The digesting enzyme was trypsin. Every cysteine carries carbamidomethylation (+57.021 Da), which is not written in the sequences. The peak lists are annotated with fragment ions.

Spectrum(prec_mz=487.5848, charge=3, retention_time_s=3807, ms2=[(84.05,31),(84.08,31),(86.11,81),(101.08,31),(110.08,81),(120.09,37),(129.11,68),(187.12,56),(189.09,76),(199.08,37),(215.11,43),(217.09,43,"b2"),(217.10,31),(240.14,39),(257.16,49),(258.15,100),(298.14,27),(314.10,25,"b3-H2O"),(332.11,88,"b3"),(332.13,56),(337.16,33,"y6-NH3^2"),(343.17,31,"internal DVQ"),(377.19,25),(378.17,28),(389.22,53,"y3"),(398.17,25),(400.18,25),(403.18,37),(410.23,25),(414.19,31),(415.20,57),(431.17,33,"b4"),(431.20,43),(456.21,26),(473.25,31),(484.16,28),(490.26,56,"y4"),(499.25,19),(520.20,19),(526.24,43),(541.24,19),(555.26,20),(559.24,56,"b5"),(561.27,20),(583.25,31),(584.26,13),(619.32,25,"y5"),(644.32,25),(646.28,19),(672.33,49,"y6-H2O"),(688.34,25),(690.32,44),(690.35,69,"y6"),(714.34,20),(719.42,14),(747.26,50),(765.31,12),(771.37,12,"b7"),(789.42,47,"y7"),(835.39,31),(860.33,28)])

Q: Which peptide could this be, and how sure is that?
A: SEDVQLVAETNQK
Posterior probability: 0.99